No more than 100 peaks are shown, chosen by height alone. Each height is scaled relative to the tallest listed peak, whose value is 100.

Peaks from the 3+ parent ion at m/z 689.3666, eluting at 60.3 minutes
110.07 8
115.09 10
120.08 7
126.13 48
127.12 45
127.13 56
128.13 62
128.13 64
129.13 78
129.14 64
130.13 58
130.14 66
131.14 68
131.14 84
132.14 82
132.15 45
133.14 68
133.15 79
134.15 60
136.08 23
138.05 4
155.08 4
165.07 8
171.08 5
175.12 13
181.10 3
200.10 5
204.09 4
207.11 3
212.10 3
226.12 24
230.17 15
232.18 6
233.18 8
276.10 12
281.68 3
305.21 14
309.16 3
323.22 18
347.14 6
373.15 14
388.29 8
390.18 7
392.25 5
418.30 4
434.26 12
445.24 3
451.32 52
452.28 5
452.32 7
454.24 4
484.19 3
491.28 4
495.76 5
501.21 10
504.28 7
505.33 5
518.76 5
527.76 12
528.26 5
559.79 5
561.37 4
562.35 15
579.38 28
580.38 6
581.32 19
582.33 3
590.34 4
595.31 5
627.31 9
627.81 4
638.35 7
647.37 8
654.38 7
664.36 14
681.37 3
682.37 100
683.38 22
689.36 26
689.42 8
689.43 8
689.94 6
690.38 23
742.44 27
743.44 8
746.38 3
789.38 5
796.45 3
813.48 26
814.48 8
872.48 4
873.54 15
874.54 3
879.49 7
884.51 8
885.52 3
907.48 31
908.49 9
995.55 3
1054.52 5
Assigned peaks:
m/z 451.32: y1 +K(tmtpro)
m/z 579.38: y2 +Q
m/z 742.44: y3 +Y
m/z 813.48: y4 +A
m/z 884.51: y5 +A
m/z 434.26: b1 +(tmtpro)-E
m/z 581.32: b2 +F
m/z 682.37: b3 +T
m/z 907.48: b5 +PQ
m/z 1054.52: b6 +M(ox)
m/z 561.37: y2-H2O
m/z 562.35: y2-NH3
m/z 281.68: y2-NH3²⁺
m/z 796.45: y4-NH3
m/z 995.55: y6-NH3
m/z 664.36: b3-H2O
m/z 654.38: a3
m/z 879.49: a5
m/z 689.36: prec³⁺
m/z 200.10: internal QA
m/z 226.12: internal PQ
m/z 276.10: internal QM(ox)
m/z 347.14: internal M(ox)QA
m/z 373.15: internal PQM(ox)
m/z 501.21: internal PQM(ox)Q
m/z 120.08: immonium F
m/z 136.08: immonium Y
m/z 305.21: cleaved tag
m/z 126.13: tag reporter
m/z 127.12: tag reporter
m/z 127.13: tag reporter
m/z 128.13: tag reporter
m/z 128.13: tag reporter
m/z 129.13: tag reporter
m/z 129.14: tag reporter
m/z 130.13: tag reporter
m/z 130.14: tag reporter
m/z 131.14: tag reporter
m/z 131.14: tag reporter
m/z 132.14: tag reporter
m/z 132.15: tag reporter
m/z 133.14: tag reporter
m/z 133.15: tag reporter
m/z 134.15: tag reporter
m/z 452.32: y1+i
m/z 580.38: y2+i
m/z 582.33: b2+i
m/z 683.38: b3+i
m/z 743.44: y3+i
m/z 814.48: y4+i
m/z 885.52: y5+i
m/z 908.49: b5+i
Possible peptides: {"(tmtpro)-EFTPQM(ox)QAAYQK(tmtpro)": "99%"}
Calculated mass: 2065.0800 Da | Precursor mass error: -1.0 ppm | Explained intensity: 83% | Bond coverage: 10 of 11 | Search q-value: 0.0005 | Protein: Hemoglobin subunit delta (HBD, P02042) | Position in protein: 122-133 | Species: Homo sapiens

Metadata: Biological source: Homo sapiens. Digestion was done with trypsin. For these measurements the instrument was Orbitrap Exploris 480 and fragmentation was done by HCD.